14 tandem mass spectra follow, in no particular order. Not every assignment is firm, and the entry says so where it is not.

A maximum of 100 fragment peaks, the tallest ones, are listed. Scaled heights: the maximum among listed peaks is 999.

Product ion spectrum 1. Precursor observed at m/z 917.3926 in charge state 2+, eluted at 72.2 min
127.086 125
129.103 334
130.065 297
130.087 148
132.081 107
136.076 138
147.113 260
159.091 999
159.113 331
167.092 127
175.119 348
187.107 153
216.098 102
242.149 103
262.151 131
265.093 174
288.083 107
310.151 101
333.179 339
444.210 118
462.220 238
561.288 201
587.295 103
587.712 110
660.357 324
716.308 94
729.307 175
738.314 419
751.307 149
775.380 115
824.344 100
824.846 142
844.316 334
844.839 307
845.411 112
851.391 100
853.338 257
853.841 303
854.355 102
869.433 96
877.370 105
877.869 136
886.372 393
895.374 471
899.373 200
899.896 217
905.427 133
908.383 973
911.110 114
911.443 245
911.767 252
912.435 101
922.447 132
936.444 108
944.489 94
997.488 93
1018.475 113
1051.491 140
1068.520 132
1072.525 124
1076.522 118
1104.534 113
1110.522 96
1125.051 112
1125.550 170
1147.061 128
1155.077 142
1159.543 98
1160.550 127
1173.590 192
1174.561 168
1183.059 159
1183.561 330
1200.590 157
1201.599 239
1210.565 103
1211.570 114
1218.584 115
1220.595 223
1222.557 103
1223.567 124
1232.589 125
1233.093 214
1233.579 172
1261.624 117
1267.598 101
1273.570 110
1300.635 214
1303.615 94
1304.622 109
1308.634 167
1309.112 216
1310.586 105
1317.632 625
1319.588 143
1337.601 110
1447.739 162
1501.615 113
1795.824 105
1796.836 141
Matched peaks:
y1-18: 129.10
y1-17: 130.09
y1: 147.11
a2: 159.11
b2: 187.11
y3: 333.18
y4-18: 444.21
y4: 462.22
y5: 561.29
y6: 660.36
y7: 775.38
y15^2+: 824.34
y15^2+ M+1: 824.85
y8-17: 905.43
prec-18^2+: 908.38
y8: 922.45
y9: 1051.49
y11-18: 1233.58
b14: 1501.62
Candidates, best first:
#1 SVGDGETVEFDVVEGEK + a calcium ion in place of two protons (+37.947 Da) (site open) | good

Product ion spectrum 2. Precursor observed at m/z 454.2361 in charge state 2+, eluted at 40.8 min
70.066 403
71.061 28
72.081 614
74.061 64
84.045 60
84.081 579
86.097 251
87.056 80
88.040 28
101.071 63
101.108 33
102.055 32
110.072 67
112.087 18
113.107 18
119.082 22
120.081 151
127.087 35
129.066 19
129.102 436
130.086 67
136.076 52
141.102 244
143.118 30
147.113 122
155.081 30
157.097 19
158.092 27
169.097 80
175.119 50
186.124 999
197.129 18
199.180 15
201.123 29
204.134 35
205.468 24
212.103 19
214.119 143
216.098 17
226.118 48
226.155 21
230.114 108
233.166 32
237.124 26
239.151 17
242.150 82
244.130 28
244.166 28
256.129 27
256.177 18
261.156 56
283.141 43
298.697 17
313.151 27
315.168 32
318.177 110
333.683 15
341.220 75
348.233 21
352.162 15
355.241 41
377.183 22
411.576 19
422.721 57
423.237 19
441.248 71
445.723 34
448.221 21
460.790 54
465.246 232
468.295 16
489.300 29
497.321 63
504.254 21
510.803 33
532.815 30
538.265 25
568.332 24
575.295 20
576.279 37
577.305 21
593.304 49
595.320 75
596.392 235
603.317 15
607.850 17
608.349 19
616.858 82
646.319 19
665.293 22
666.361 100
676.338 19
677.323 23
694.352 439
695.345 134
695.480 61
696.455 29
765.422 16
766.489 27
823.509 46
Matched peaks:
V immonium: 72.08
T immonium: 74.06
Q-17 immonium: 84.05
K-17 immonium: 84.08
a1: 87.06
Q immonium: 101.07
K immonium: 101.11
F immonium: 120.08
y1-18: 129.10
y1-17: 130.09
y1: 147.11
a2: 186.12
b2: 214.12
y2-17: 244.13
y2: 261.16
b3: 315.17
y3: 318.18
internal TQF: 377.18
prec-17^2+: 445.72
y4-17: 448.22
y4: 465.25
y5-17: 576.28
y5: 593.30
y6-18: 676.34
y6-17: 677.32
y6: 694.35
Candidates, best first:
#1 (+57.02)-GVTQFGNK | fair

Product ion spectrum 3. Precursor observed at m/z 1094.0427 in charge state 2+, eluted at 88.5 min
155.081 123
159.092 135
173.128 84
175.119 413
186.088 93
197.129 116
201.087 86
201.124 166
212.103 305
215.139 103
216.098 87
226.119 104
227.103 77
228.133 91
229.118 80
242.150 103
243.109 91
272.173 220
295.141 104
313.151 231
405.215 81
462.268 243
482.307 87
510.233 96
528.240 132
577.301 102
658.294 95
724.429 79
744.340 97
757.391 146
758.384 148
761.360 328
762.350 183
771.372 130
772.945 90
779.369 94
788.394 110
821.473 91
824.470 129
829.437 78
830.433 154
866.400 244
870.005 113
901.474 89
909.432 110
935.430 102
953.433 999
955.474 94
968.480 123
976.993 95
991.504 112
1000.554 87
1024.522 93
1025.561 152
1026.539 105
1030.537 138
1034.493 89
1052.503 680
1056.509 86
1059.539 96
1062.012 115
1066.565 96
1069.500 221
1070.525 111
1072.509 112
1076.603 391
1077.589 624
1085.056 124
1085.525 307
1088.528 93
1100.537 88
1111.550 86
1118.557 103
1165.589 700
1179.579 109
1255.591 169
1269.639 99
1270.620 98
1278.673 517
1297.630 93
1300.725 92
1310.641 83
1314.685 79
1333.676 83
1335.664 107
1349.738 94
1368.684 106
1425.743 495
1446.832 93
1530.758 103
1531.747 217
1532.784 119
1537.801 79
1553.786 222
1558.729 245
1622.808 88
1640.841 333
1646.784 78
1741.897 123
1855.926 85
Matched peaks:
W immonium: 159.09
y1: 175.12
internal PN: 212.10
internal NT: 216.10
internal PNT-18: 295.14
internal PNT: 313.15
y4: 462.27
internal PNTSQ: 528.24
y5: 577.30
b7-18: 744.34
y6-18: 761.36
b7: 762.35
y6: 779.37
y7: 866.40
y8-18: 935.43
y8: 953.43
y17-17^2+: 968.48
y17^2+: 976.99
y9-18: 1034.49
y9: 1052.50
prec-17^2+: 1085.53
b10-17: 1118.56
y10: 1165.59
y11: 1278.67
y12: 1425.74
y13: 1553.79
y14-18: 1622.81
y14: 1640.84
y15: 1741.90
y16: 1855.93
Candidates, best first:
#1 FSPNTSQFLLVSSW(+15.99)DTSVR | good

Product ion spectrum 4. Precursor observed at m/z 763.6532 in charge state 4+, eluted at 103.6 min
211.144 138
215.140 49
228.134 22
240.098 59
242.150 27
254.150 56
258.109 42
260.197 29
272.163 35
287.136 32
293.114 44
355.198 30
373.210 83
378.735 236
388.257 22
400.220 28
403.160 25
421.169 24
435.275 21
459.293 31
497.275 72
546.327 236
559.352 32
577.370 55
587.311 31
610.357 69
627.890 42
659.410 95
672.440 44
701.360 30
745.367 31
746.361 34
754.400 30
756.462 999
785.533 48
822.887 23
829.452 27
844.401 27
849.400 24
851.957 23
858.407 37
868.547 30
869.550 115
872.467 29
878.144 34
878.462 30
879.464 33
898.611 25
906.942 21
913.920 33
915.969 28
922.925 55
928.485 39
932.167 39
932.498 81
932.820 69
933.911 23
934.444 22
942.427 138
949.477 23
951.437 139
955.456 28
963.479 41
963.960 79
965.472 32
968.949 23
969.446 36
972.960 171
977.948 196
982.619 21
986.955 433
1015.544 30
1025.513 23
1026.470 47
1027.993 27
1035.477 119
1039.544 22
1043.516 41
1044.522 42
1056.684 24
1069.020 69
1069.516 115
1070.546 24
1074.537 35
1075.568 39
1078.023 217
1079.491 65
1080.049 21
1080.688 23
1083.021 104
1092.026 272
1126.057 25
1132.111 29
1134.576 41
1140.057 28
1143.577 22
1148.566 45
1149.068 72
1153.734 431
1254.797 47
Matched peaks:
b2-18: 240.10
internal TVA-18: 254.15
b2: 258.11
y2: 260.20
internal TVA: 272.16
internal QGT: 287.14
y7^2+: 378.74
y3: 388.26
internal ISAQ: 400.22
b3-18: 403.16
b3: 421.17
y8^2+: 435.28
y4: 459.29
internal PISAQ: 497.28
y5: 546.33
internal PISAQL: 610.36
y6: 659.41
y7: 756.46
y17^2+: 851.96
y8: 869.55
y9: 982.62
Candidates, best first:
#1 EQYEQILAFVQGTVAEGAPIIPISAQLK, carrying a calcium ion in place of two protons (+37.947 Da) at an undetermined site | tentative

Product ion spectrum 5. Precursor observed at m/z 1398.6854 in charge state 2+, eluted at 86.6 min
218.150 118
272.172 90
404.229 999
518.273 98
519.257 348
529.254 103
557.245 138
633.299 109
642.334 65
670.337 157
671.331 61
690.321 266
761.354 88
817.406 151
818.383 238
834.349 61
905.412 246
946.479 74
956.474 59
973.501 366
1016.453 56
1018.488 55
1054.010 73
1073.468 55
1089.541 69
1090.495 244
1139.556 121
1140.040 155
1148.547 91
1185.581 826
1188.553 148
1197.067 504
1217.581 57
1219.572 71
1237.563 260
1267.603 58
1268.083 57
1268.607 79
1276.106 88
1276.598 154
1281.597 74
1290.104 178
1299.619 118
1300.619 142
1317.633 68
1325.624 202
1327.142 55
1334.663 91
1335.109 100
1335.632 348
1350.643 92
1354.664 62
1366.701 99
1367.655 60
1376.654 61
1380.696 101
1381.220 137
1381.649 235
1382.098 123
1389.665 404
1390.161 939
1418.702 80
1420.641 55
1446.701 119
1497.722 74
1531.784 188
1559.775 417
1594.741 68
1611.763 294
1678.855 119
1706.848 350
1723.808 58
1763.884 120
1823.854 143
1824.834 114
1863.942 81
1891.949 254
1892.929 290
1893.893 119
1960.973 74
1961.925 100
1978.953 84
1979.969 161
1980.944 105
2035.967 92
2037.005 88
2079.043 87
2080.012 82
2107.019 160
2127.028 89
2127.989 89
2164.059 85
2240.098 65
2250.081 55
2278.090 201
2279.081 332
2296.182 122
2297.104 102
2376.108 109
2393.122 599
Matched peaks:
y2: 218.15
y3: 404.23
y4: 519.26
a6: 529.25
b6: 557.25
y5: 633.30
a7: 642.33
b7: 670.34
y6: 690.32
y7: 761.35
b8: 817.41
y8: 818.38
y9: 905.41
b17^2+: 946.48
b9-17: 956.47
b9: 973.50
y10-17: 1016.45
b19^2+: 1018.49
b20^2+: 1054.01
y11-17: 1073.47
y11: 1090.50
b22^2+: 1139.56
b11: 1185.58
b23-17^2+: 1188.55
b23^2+: 1197.07
y22^2+: 1217.58
y12-18: 1219.57
y12: 1237.56
b12-18: 1281.60
b24^2+: 1290.10
b12: 1299.62
b12 M+1: 1300.62
y24-18^2+: 1317.63
b25^2+: 1325.62
y13: 1350.64
prec-18^2+: 1389.67
prec-17^2+: 1390.16
a13: 1418.70
b13: 1446.70
y14: 1497.72
a14: 1531.78
b14: 1559.78
y15-17: 1594.74
y15: 1611.76
a15: 1678.86
b15: 1706.85
b16: 1763.88
y17: 1823.85
a17: 1863.94
b17: 1891.95
b18-18: 1960.97
b18-17: 1961.93
b18: 1978.95
y18: 1979.97
b19: 2035.97
b20: 2107.02
y19: 2127.03
b21: 2164.06
y20: 2240.10
a22: 2250.08
b22: 2278.09
b22 M+1: 2279.08
b23-17: 2376.11
b23: 2393.12
Candidates, best first:
#1 SGAFGHLFRPDNFIFGQSGAGNN(+0.98)WAK | good

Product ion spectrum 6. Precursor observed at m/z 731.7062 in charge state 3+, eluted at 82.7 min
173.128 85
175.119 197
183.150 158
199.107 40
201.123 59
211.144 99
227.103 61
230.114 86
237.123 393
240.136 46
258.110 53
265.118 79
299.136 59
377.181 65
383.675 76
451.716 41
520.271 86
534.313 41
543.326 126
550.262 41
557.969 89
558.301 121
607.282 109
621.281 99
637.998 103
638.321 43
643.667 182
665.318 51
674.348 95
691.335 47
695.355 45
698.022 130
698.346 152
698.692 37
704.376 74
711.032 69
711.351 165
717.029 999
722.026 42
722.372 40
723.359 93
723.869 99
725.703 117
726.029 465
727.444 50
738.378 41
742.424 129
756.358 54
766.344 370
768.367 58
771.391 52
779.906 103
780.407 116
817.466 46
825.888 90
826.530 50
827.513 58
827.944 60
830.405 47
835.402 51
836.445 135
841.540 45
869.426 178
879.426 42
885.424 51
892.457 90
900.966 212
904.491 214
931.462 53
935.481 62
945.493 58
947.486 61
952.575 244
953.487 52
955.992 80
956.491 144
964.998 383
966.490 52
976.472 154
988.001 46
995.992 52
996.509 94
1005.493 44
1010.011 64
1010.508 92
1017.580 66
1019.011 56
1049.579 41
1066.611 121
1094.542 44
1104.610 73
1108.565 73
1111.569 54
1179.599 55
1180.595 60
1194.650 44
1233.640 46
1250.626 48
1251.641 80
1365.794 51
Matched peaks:
y1: 175.12
a2: 237.12
b2: 265.12
y5: 543.33
y17^3+: 643.67
y18^3+: 698.02
y13^2+: 704.38
prec-18^3+: 725.70
prec-17^3+: 726.03
y7: 742.42
y15^2+: 817.47
b7: 885.42
y16-17^2+: 892.46
y16^2+: 900.97
y9: 952.58
y17-18^2+: 955.99
y17-17^2+: 956.49
y17^2+: 965.00
y10-17: 1049.58
y10: 1066.61
y11: 1194.65
Candidates, best first:
#1 TYQELLVNQNPIAQPLASR plus a potassium ion in place of a proton (+37.956 Da), site not determined | good

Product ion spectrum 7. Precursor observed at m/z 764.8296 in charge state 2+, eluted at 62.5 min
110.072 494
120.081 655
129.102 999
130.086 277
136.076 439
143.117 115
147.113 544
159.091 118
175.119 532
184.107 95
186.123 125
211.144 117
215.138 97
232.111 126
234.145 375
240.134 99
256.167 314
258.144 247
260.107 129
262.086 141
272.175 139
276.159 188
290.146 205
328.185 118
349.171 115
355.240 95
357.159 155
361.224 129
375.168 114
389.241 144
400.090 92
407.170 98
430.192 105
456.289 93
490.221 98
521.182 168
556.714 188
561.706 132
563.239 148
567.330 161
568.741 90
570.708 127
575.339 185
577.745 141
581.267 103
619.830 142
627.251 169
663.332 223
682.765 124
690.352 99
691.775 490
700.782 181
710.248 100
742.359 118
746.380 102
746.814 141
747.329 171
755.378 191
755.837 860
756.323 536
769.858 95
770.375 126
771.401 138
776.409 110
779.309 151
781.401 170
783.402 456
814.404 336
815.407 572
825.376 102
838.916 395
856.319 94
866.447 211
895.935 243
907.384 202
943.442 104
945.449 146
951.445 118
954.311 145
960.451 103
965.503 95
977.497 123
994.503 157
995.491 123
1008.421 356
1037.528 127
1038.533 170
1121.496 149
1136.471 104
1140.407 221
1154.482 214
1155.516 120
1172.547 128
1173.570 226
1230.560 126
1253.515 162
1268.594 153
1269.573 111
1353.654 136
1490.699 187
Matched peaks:
y1-18: 129.10
y1-17: 130.09
y1: 147.11
y2-18: 258.14
b2: 262.09
y2: 276.16
b3-18: 357.16
b3: 375.17
y3: 389.24
y10-18^2+: 568.74
y5: 575.34
y10^2+: 577.75
b6: 710.25
prec-18^2+: 755.84
prec-17^2+: 756.32
b8: 954.31
y10-18: 1136.47
b10: 1140.41
y10: 1154.48
b11: 1253.52
Candidates, best first:
#1 C(+71.04)SLPAEEDSVLEK, carrying a calcium ion in place of two protons (+37.947 Da) at an undetermined site | good

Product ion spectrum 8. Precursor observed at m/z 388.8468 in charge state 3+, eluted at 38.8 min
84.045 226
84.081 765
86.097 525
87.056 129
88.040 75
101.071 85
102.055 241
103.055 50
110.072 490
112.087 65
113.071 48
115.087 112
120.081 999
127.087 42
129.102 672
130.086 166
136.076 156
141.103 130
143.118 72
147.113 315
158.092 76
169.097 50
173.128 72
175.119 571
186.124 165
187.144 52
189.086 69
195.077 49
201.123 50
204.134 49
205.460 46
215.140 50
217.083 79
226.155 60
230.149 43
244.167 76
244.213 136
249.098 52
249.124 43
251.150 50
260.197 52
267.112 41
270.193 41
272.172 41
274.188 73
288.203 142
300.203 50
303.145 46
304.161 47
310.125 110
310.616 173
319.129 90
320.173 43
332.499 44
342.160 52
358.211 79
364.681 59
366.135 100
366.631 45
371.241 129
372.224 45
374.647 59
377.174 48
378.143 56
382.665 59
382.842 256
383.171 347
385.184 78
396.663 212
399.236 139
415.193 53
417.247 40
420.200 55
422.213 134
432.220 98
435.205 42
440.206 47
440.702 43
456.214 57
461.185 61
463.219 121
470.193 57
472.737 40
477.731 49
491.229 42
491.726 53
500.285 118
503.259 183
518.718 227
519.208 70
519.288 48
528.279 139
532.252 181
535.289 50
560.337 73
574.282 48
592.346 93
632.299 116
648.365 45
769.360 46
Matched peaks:
E-18 immonium: 84.05
K-17 immonium: 84.08
L/I immonium: 86.10
E immonium: 102.06
R-17 immonium: 112.09
b2-17^2+: 127.09
y1-18: 129.10
y1-17: 130.09
y1: 147.11
y2-18: 226.16
y2: 244.17
b2: 270.19
b5-18^2+: 304.16
y5-18^2+: 310.13
y5-17^2+: 310.62
y5^2+: 319.13
a3: 371.24
y6-18^2+: 374.65
prec-18^3+: 382.84
prec-17^3+: 383.17
b6^2+: 396.66
b3: 399.24
b7^2+: 461.19
a4: 500.29
b4: 528.28
Candidates, best first:
#1 RLEEPEEPK with a calcium ion in place of two protons (+37.947 Da) (unlocalised) | good

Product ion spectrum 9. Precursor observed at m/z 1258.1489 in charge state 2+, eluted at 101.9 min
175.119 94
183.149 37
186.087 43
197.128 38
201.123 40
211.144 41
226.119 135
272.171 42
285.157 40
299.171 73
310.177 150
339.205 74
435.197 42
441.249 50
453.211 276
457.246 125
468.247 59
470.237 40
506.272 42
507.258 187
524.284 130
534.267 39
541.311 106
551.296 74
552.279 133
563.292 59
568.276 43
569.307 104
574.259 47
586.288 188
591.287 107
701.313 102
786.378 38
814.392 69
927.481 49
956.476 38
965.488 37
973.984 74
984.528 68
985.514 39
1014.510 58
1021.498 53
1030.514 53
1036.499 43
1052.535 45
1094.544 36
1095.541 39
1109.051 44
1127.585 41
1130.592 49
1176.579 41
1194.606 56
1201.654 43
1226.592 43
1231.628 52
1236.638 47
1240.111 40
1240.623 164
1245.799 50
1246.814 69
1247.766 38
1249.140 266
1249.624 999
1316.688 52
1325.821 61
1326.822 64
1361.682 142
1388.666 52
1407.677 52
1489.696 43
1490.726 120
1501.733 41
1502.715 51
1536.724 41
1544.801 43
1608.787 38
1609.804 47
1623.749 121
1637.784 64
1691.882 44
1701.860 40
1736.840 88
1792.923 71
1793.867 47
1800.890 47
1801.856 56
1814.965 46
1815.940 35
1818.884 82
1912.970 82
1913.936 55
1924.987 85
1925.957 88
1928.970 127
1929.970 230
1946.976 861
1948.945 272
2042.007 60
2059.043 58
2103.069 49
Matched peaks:
internal PI-28: 183.15
b2: 186.09
internal VP: 197.13
internal LS: 201.12
internal PI: 211.14
internal GLN: 285.16
b3: 299.17
y2: 310.18
b5-17: 453.21
y3: 457.25
b5: 470.24
a6: 541.31
b6-18: 551.30
b6-17: 552.28
y4-18: 568.28
b6: 569.31
y4: 586.29
y5: 701.31
y6: 814.39
y7: 927.48
y16-17^2+: 965.49
y16^2+: 973.98
y8: 1014.51
y19^2+: 1109.05
y9: 1127.59
prec-18^2+: 1249.14
prec-17^2+: 1249.62
b13: 1388.67
y11: 1407.68
b14: 1501.73
y12: 1536.72
y13: 1623.75
b16: 1701.86
y14: 1736.84
b17: 1814.97
b18-17: 1912.97
y16-18: 1928.97
b18: 1929.97
y16: 1946.98
b19-17: 2042.01
b19: 2059.04
y18: 2103.07
Candidates, best first:
#1 QGLNGVPILSEEELSLLDEFYK, carrying a sodium ion in place of a proton (+21.982 Da) at an undetermined site | good

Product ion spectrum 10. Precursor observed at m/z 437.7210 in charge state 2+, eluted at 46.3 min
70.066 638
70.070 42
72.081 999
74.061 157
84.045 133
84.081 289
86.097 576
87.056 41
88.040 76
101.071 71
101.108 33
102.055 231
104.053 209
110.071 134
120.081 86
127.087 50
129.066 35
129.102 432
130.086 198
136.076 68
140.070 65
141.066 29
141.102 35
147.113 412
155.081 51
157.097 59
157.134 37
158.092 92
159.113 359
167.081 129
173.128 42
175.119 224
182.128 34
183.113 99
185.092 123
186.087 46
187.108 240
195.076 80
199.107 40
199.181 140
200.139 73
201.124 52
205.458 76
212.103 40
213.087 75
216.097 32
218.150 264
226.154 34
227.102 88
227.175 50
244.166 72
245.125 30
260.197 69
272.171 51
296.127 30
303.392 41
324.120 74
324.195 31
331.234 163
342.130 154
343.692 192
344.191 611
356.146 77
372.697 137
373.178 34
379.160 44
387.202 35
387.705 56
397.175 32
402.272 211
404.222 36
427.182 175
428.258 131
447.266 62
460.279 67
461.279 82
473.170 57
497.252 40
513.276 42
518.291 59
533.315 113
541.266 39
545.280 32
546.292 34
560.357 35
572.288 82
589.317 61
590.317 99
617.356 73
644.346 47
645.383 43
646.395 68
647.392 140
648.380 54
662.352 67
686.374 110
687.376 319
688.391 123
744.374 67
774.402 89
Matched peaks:
E-18 immonium: 84.05
K-17 immonium: 84.08
L/I immonium: 86.10
K immonium: 101.11
a1: 102.06
M immonium: 104.05
y1-18: 129.10
y1-17: 130.09
y1: 147.11
a2: 185.09
b2-18: 195.08
y2-18: 200.14
y2-17: 201.12
b2: 213.09
y2: 218.15
b3-18: 324.12
y3: 331.23
b3: 342.13
y4: 402.27
b4: 473.17
y5: 533.32
y6-18: 644.35
y6: 662.35
Candidates, best first:
#1 ET(-18.01)EMALAK | tentative
#2 E(-18.01)TEMALAK | speculative
Positional isomers that this scan does not fully resolve.

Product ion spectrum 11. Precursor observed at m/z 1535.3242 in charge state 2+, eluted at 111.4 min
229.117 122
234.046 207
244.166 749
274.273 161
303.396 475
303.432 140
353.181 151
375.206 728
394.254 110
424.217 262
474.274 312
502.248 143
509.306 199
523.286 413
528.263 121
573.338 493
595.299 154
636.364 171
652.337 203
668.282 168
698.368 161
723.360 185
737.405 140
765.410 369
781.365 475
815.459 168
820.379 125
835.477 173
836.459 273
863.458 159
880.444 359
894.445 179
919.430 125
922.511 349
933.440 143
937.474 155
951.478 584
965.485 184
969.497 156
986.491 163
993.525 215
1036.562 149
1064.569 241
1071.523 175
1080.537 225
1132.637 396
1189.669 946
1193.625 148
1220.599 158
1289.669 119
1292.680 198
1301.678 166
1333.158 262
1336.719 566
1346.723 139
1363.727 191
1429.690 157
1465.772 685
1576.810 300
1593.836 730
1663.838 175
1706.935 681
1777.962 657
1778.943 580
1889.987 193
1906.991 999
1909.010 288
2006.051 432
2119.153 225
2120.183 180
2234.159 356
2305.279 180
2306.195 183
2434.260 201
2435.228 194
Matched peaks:
internal VE: 229.12
y2: 244.17
internal D(-18.01)GVV: 353.18
y3: 375.21
y4: 474.27
y5: 573.34
b7: 636.36
b8: 765.41
y7: 835.48
b9: 836.46
y8: 922.51
b10: 951.48
a11: 1036.56
b11: 1064.57
y10: 1132.64
y11: 1189.67
b13: 1292.68
y12: 1336.72
b14: 1363.73
y13: 1465.77
y14-17: 1576.81
y14: 1593.84
y15: 1706.94
y16: 1777.96
y17-17: 1889.99
y17: 1906.99
y18: 2006.05
y19: 2119.15
y20: 2234.16
y22: 2434.26
Candidates, best first:
#1 GLID(-18.01)GVVEADLVEALQEFGPISYVVVMPK | fair

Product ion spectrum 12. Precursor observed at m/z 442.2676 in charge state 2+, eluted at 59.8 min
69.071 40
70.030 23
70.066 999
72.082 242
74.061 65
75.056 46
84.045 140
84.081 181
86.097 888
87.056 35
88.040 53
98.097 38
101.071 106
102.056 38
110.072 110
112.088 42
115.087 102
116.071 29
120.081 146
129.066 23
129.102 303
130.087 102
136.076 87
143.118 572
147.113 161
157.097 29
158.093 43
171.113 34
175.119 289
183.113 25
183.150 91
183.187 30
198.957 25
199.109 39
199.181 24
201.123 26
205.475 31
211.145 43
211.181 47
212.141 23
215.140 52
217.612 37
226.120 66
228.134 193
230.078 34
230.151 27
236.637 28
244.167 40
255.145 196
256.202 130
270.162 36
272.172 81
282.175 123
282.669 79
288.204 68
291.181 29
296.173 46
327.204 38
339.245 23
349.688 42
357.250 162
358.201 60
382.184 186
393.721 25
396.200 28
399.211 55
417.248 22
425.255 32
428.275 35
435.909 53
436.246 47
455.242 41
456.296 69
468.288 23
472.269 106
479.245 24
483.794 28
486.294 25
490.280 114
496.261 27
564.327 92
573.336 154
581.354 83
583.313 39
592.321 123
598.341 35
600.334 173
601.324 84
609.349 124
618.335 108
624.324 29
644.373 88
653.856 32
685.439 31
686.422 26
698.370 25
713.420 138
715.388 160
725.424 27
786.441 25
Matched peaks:
P immonium: 70.07
E-18 immonium: 84.05
K-17 immonium: 84.08
L/I immonium: 86.10
N immonium: 87.06
E immonium: 102.06
y1-18: 129.10
y1-17: 130.09
a1: 143.12
y1: 147.11
b1: 171.11
a2: 256.20
y3: 357.25
y4: 486.29
y5-17: 583.31
y5: 600.33
y6: 713.42
Candidates, best first:
#1 (+57.02)-ILNEPLK | fair

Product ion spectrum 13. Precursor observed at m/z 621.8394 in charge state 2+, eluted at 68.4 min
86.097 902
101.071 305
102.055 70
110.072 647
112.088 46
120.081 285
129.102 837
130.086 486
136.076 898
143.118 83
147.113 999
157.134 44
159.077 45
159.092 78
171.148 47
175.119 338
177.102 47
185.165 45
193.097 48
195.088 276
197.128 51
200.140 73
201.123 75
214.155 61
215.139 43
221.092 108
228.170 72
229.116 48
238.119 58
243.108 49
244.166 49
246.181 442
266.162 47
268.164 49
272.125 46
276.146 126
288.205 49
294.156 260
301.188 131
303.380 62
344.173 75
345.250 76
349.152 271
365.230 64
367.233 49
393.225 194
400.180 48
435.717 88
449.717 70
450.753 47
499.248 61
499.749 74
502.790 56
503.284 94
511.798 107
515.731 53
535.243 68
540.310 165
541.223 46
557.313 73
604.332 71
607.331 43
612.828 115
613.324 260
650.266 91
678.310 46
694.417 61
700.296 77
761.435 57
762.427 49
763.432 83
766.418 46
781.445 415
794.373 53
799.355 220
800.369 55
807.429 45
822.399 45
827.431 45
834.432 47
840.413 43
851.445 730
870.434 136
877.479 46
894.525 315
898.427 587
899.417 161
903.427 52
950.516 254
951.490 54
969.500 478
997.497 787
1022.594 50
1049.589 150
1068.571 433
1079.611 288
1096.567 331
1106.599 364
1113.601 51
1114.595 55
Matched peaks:
L/I immonium: 86.10
Q immonium: 101.07
y1-18: 129.10
y1-17: 130.09
Y immonium: 136.08
y1: 147.11
a2: 193.10
internal IS: 201.12
b2: 221.09
y2-18: 228.17
y2: 246.18
y3: 345.25
b3: 349.15
y9-18^2+: 502.79
y9-17^2+: 503.28
y9^2+: 511.80
y10^2+: 540.31
prec-18^2+: 612.83
prec-17^2+: 613.32
y6: 694.42
b6: 700.30
y7-18: 763.43
y7: 781.45
b7: 799.36
a8: 870.43
y8: 894.53
b8: 898.43
a9: 969.50
b9: 997.50
y9: 1022.59
a10: 1068.57
y10: 1079.61
b10: 1096.57
Candidates, best first:
#1 YGQISEVVVVK with a sodium ion in place of a proton (+21.982 Da) (unlocalised) | good

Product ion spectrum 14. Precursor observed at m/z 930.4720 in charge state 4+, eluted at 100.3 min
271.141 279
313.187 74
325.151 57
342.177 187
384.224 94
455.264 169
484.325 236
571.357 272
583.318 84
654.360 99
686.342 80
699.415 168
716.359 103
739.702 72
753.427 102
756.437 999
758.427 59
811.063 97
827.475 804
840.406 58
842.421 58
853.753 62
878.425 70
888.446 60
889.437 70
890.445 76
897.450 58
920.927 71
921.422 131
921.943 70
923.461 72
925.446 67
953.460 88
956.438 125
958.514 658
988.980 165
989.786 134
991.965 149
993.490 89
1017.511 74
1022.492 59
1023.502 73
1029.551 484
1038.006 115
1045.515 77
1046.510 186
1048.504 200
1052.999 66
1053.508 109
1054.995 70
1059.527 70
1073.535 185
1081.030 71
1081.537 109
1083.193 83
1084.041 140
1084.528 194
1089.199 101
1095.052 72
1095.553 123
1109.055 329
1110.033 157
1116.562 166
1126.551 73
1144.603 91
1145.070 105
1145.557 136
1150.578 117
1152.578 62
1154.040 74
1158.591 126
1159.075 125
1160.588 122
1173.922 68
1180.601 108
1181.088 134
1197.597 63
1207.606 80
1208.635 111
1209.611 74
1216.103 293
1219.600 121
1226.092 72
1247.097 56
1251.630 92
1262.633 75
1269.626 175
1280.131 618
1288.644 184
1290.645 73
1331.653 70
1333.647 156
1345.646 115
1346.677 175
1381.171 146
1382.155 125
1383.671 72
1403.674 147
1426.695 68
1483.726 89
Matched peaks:
b3: 271.14
internal ALQ: 313.19
b4-17: 325.15
b4: 342.18
internal QAAL: 384.22
b5: 455.26
y4: 484.33
y5: 571.36
b6: 583.32
b7: 654.36
y6: 699.42
b8: 753.43
y7: 756.44
y8: 827.48
y19^2+: 920.93
y19^2+ M+1: 921.42
y20^2+: 956.44
y9: 958.51
y21^2+: 991.97
y10: 1029.55
y22^2+: 1048.50
y23^2+: 1084.04
y11: 1160.59
y25^2+: 1197.60
y26^2+: 1226.09
b13-17: 1251.63
y27^2+: 1269.63
y13: 1288.64
y28^2+: 1333.65
y30^2+: 1426.70
y31^2+: 1483.73
Candidates, best first:
#1 AQAALQAVNSVQSGNLALAASAAAVDAGMAMAGQSPVLR, carrying a potassium ion in place of a proton (+37.956 Da) at an undetermined site | good

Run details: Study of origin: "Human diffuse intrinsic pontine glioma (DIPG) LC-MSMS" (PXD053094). In terms of species, the sample is from Homo sapiens. The peptides result from digestion with trypsin. Peptides were fragmented with HCD and the spectra were recorded on Q Exactive HF.